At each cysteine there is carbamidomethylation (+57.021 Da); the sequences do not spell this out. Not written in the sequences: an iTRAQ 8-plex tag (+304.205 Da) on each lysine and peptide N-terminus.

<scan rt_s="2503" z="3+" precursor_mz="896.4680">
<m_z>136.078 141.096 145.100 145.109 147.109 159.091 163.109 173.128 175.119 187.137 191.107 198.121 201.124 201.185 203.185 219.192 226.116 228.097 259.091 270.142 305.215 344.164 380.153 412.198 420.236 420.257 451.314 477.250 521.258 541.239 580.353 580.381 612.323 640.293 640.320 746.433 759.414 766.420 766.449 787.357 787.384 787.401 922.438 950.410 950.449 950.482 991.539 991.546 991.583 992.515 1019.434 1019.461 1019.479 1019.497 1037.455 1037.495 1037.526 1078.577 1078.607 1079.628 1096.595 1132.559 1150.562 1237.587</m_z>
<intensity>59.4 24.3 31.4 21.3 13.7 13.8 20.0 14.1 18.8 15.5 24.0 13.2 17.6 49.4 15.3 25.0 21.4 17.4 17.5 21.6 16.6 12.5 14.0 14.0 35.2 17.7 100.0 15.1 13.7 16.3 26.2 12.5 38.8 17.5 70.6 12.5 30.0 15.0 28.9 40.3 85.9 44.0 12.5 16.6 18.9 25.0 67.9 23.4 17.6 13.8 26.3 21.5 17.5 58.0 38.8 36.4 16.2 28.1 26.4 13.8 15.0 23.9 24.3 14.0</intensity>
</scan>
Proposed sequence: DGYFYSISASTLSPQWEK [99%]
Mods: only the fixed ones
Elemental formula: C110[13C]14H183N27[15N]2O37
Theoretical neutral mass: 2686.3740 Da
Precursor mass error: +3.0 ppm
Intensity explained: 38%
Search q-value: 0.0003
Precursor neutral mass: 2686.382 Da
Residues whose order the peaks leave open: A9-L12, P14-Q15
Assigned peaks:
- y1, 451.314
- y2, 580.353
- y3, 766.449
- y5, 991.546
- y6, 1078.577
- b1, 420.236
- b2, 477.250
- b3, 640.320
- b4, 787.401
- b5, 950.449
- b6, 1037.495
- b7, 1150.562
- b8, 1237.587
- b6-H2O, 1019.479
- b7-H2O, 1132.559
- a3, 612.323
- internal PQW, 412.198
- internal PQWE, 541.239
- immonium Y, 136.078
- immonium W, 159.091

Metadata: The sample originates from Arachis hypogaea. Recorded for this sample: run type: fraction series; material: shell; extract: high-pH reversed-phase peptide fraction; itraq channels: mixed treatment conditions. Digestion: trypsin. Which instrument? TripleTOF 5600.